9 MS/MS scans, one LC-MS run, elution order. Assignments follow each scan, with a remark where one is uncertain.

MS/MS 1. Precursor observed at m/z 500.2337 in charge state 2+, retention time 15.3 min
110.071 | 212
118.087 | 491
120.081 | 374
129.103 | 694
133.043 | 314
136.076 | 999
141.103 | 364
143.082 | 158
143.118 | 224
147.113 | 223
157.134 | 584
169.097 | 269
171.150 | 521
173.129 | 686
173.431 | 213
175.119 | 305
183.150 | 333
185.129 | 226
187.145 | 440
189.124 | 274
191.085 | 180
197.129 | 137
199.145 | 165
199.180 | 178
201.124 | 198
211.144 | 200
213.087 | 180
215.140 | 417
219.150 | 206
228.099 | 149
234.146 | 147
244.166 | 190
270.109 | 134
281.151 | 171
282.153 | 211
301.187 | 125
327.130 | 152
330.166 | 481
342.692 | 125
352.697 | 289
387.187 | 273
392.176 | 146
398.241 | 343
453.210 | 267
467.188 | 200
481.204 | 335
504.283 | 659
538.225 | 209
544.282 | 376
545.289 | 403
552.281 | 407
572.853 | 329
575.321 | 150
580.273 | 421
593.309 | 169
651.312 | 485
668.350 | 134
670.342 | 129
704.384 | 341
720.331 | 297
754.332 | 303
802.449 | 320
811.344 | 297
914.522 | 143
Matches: {"IDDHVAC[+57.0215]AV": 0.80, "anything else": 0.20}
Labelled peaks: 118.087 y1, 651.312 b6, 580.273 b5, 552.281 a5, 481.204 b4, 133.043 C(cam) immonium, 811.344 b7, 189.124 y2, 453.210 a4, 110.071 H immonium, 201.124 a2

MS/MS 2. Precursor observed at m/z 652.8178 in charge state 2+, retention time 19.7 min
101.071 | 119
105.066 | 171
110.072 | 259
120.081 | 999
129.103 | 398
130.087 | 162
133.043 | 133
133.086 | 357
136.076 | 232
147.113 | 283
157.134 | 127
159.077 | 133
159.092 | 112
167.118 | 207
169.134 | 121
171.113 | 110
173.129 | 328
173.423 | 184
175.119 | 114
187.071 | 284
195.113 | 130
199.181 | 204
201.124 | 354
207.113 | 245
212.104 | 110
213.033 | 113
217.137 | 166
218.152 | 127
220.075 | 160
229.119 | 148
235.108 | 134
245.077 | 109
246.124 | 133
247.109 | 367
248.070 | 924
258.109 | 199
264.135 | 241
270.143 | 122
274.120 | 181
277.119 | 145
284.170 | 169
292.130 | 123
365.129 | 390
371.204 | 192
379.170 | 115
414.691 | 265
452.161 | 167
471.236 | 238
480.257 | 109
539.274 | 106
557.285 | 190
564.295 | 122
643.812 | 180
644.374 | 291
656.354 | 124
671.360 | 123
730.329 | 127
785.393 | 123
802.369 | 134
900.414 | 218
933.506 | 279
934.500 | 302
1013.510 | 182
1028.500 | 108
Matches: {"QYIDEVWSHK": 0.99}
Modified residues: none
Protein's organism: Arabidopsis thaliana
Specificity: one end was not made by the enzyme
Residues the ladder does not order: Q1-Y2
Labelled peaks: 129.103 y1-H2O, 147.113 y1, 110.072 H immonium, 264.135 a2, 136.076 Y immonium, 900.414 y7, 371.204 y3, 557.285 y4, 1013.510 y8, 274.120 b2-H2O, 643.812 parent-H2O++, 284.170 y2, 130.087 y1-NH3, 656.354 y5, 292.130 b2, 785.393 y6, 101.071 a1, 159.092 W immonium, 539.274 y4-H2O

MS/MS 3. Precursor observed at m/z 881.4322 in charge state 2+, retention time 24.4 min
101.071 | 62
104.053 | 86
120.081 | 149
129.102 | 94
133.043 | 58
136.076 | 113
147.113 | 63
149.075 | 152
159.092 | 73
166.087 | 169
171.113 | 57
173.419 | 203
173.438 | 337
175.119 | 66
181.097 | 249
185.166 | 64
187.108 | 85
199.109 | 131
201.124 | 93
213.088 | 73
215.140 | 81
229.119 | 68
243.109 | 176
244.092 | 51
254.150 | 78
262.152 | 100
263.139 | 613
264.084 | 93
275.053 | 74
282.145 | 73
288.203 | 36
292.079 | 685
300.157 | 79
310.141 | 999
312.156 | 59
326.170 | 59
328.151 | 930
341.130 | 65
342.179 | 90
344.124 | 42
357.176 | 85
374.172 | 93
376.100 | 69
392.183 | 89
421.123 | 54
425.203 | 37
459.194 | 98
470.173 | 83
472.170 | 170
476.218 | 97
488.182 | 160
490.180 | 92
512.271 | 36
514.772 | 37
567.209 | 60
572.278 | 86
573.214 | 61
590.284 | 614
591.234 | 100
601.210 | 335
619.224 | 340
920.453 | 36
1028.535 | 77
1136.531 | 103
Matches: no reliable match

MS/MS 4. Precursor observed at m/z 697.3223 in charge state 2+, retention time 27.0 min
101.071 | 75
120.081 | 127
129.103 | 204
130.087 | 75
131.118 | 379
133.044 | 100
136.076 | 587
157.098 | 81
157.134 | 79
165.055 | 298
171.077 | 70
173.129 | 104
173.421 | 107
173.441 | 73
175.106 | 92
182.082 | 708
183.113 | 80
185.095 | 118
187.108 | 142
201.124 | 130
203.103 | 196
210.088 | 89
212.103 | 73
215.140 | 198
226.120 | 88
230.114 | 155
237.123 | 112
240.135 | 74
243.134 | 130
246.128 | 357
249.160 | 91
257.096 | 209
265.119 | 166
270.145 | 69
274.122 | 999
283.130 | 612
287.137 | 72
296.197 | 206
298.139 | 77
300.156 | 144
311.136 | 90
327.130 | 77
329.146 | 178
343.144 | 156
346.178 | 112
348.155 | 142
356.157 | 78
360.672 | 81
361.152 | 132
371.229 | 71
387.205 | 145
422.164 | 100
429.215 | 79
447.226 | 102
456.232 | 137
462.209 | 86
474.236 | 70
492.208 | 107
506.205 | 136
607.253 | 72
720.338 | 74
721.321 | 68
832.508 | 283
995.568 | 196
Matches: {"LC[+57.0215]LSYTQGSTTY": 0.85, "anything else": 0.15}
Modified residues: carbamidomethylation on C2
Specificity: one end was not made by the enzyme
Residues the ladder does not order: L1-C2, Y5-T10
Labelled peaks: 274.122 b2, 182.082 y1, 283.130 y2, 136.076 Y immonium, 246.128 a2, 265.119 y2-H2O, 343.144 int C[+57.0215]LS-H2O, 387.205 b3, 456.232 b4-H2O, 361.152 int C[+57.0215]LS, 133.044 C(cam) immonium, 101.071 Q immonium, 720.338 b6-H2O, 287.137 int TQG, 474.236 b4

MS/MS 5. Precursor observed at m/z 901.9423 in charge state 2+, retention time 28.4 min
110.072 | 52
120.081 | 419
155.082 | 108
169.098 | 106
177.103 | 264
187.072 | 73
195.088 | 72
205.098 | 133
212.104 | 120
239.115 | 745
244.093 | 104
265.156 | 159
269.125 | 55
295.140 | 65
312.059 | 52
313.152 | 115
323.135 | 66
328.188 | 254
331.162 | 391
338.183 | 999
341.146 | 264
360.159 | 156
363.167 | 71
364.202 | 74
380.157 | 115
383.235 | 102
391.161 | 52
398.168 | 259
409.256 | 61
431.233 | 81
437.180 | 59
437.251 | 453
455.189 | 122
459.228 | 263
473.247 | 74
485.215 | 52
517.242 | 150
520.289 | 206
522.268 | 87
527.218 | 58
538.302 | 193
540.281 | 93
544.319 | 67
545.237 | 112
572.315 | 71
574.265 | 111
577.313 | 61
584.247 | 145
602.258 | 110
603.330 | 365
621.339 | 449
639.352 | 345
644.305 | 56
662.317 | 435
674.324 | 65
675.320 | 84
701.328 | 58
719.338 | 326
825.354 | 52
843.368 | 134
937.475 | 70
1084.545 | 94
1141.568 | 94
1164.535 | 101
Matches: {"THVVTTPGSGFGPGGEGFV": 0.99}
Modified residues: none
Protein's organism: Arabidopsis thaliana
Specificity: one end was not made by the enzyme
Residues the ladder does not order: T1-H2, P7-G10, P13-G17, F18-V19
Labelled peaks: 338.183 b3, 239.115 b2, 437.251 b4, 621.339 b6-H2O, 662.317 y7, 120.081 F immonium, 639.352 b6, 719.338 y8, 341.146 int PGGE, 177.103 int GF-CO, 398.168 int PGGEG, 520.289 b5-H2O, 538.302 b5, 265.156 y2, 205.098 int GF, 212.104 int GPG, 545.237 int PGGEGF, 155.082 int PG, 244.093 int GGE, 1164.535 y13, 1141.568 b12, 1084.545 b11, 187.072 int GE, 937.475 b10, 409.256 a4, 701.328 y8-H2O, 644.305 y7-H2O, 269.125 int GPGG, 110.072 H immonium, 391.161 int GEGF

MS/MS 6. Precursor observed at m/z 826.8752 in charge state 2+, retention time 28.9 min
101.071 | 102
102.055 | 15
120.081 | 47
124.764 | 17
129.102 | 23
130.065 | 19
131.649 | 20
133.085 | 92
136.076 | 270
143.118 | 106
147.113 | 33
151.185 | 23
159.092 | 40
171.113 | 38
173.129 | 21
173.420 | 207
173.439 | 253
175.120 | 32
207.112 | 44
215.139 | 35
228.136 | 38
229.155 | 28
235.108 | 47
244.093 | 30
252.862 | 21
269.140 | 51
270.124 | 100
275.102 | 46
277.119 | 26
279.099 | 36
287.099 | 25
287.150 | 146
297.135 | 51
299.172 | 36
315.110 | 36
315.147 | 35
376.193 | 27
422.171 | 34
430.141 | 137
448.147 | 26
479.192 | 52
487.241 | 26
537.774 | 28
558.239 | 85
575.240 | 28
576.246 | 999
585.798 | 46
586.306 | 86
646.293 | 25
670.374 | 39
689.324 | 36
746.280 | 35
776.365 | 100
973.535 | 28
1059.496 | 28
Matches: {"QWYDGNISIPGC[+57.0215]DK": 0.99}
Modified residues: carbamidomethylation on C12
Specificity: one end was not made by the enzyme
Residues the ladder does not order: Q1-W2, Y3-I7, C12-D13
Labelled peaks: 576.246 y5, 136.076 Y immonium, 287.150 a2, 430.141 int PGC[+57.0215]D, 101.071 a1, 776.365 y7, 558.239 y5-H2O, 479.192 y4, 297.135 b2-H2O, 159.092 W immonium, 228.136 int NI, 689.324 y6, 315.110 int PGC[+57.0215], 279.099 int YD, 315.147 b2, 422.171 y3, 147.113 y1, 1059.496 b9-H2O, 287.099 int DGN, 129.102 y1-H2O

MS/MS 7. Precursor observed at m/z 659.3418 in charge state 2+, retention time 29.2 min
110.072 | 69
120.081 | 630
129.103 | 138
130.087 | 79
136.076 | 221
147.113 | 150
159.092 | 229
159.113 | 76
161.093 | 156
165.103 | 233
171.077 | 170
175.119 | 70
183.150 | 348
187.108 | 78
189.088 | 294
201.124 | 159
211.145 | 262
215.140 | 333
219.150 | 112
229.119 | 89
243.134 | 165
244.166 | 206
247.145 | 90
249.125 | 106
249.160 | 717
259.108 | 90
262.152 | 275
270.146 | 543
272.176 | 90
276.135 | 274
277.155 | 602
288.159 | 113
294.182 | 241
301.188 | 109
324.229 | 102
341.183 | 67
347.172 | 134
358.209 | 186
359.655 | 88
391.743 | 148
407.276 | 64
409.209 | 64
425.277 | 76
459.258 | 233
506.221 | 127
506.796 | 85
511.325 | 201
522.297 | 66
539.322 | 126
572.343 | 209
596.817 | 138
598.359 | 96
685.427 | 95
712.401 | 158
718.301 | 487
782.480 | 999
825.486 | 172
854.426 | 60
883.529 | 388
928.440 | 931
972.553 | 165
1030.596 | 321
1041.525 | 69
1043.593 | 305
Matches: {"IYIPLPDEDSR": 0.99}
Modified residues: none
Specificity: one end was not made by the enzyme
Residues the ladder does not order: I1-Y2, P4-L5, P6-D7, E8-D9
Labelled peaks: 928.440 y8, 249.160 a2, 277.155 b2, 718.301 y6, 262.152 y2, 136.076 Y immonium, 506.221 y4, 324.229 int IPL, 359.655 y6++, 175.119 y1, 1041.525 y9

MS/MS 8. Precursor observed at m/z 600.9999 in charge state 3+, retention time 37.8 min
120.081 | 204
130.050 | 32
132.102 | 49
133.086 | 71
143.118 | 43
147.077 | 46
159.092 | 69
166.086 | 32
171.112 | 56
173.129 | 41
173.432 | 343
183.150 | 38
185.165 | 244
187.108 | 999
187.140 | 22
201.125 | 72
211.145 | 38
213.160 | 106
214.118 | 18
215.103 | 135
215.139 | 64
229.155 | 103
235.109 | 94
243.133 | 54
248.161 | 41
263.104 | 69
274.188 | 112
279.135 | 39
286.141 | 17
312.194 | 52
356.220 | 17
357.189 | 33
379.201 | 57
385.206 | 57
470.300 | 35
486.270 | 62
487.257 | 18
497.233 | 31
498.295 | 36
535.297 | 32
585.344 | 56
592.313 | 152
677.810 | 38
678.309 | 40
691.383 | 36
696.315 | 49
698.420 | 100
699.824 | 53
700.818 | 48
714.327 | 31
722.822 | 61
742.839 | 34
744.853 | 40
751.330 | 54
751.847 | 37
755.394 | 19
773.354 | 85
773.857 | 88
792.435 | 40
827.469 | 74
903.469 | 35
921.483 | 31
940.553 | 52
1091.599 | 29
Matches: {"DVAPLTLGIETVGGVMTK": 0.98}
Modified residues: none
Specificity: one end was not made by the enzyme
Residues the ladder does not order: D1-V2, P4-I9, G14-V15, T17-K18
Labelled peaks: 187.108 a2, 592.313 y6, 215.103 b2, 379.201 y3, 312.194 int PLT, 248.161 y2, 792.435 y8, 691.383 y7, 903.469 y9-H2O, 535.297 y5, 921.483 y9, 214.118 int VGG, 286.141 b3

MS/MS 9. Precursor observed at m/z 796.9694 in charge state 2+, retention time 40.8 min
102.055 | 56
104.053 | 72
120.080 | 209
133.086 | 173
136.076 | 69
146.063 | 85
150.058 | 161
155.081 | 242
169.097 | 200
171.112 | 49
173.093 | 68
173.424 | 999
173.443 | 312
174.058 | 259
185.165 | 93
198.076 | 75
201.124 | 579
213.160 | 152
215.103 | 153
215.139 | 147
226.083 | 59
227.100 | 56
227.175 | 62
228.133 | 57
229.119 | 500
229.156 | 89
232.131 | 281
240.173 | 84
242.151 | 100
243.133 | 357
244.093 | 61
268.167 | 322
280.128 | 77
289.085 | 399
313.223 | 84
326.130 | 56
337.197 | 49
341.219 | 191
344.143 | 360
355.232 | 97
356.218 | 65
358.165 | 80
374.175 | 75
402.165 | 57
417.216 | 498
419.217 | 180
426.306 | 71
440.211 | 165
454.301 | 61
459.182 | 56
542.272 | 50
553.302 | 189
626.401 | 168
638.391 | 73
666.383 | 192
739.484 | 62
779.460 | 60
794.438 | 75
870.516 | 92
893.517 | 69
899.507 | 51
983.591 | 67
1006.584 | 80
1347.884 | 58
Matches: {"LVAGLPEGGVLLLENV": 0.90}
Modified residues: none
Specificity: one end was not made by the enzyme
Residues the ladder does not order: L1-V2, A3-G4, P6-G9, L12-E14, N15-V16
Labelled peaks: 344.143 y3-NH3, 232.131 y2, 341.219 b4, 215.103 y2-NH3, 213.160 b2, 185.165 a2, 313.223 a4, 1006.584 b11, 794.438 b9, 426.306 a5, 893.517 b10, 454.301 b5, 102.055 E immonium

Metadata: Organism: Arabidopsis thaliana. The sample: strain: T87 cell line; material: cultured cells; genotype: stably expressing 3xFLAG-10xHis-NRPE1 and GFP; extract: anti-FLAG affinity purified Pol V complex; medium: JPL3 medium. For digestion, trypsin was used. Note that the data were acquired on Q Exactive with HCD fragmentation.